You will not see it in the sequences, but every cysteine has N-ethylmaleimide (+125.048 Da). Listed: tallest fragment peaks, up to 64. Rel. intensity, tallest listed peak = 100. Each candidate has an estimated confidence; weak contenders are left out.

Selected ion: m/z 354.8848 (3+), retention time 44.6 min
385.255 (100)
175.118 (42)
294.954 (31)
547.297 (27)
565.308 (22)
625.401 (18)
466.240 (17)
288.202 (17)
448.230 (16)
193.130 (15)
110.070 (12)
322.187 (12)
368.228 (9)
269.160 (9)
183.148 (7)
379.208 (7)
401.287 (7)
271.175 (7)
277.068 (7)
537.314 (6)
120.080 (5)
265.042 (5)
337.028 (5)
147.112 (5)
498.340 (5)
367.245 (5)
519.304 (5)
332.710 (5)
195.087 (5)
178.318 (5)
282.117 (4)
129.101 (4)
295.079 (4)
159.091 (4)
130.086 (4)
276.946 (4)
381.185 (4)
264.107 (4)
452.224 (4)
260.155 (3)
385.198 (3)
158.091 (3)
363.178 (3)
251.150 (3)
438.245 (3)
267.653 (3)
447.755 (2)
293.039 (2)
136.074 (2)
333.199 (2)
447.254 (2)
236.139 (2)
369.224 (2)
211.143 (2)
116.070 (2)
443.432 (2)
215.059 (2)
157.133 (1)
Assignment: ALHGSVLPLR
Reliability: very strong, 99%
Competing matches: n/a
Molecular formula: C48H83N15O12; Precursor error: -1.9 ppm; Cleavages seen: 7 of 9; Precursor neutral mass: 1061.633 Da; Order not fixed by the main ion series: A1-H3
Labelled peaks:
385.255 (100) y3
175.118 (42) y1
294.954 (31) none
547.297 (27) b6-H2O
565.308 (22) b6
625.401 (18) none
466.240 (17) b5
288.202 (17) y2
448.230 (16) b5-H2O
193.130 (15) y3 2+
110.070 (12) H immonium
322.187 (12) b3
368.228 (9) y3-NH3
269.160 (9) none
183.148 (7) internal LP-CO
379.208 (7) b4
401.287 (7) none
271.175 (7) y2-NH3
277.068 (7) none
537.314 (6) a6
120.080 (5) none
265.042 (5) none
337.028 (5) none
147.112 (5) none
498.340 (5) y4
367.245 (5) y3-H2O
519.304 (5) none
332.710 (5) none
195.087 (5) internal HG
178.318 (5) none
282.117 (4) internal HGS
129.101 (4) none
295.079 (4) none
159.091 (4) none
130.086 (4) none
276.946 (4) none
381.185 (4) internal HGSV
264.107 (4) internal HGS-H2O
452.224 (4) none
260.155 (3) none
385.198 (3) none
158.091 (3) y1-NH3
363.178 (3) none
251.150 (3) internal LH
438.245 (3) a5
267.653 (3) none
447.755 (2) none
293.039 (2) none
136.074 (2) none
333.199 (2) none
447.254 (2) none
236.139 (2) none
369.224 (2) none
211.143 (2) internal LP
116.070 (2) none
443.432 (2) none
215.059 (2) none
157.133 (1) a2

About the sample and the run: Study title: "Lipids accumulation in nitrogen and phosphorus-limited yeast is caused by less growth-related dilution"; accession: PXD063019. The study's record names Yarrowia lipolytica and Rhodotorula toruloides. The sample: strain: IFO0880; material: cells; method: label-free data-dependent acquisition, Orbitrap Fusion Lumos. Proteins were digested with trypsin. Fragmentation by HCD.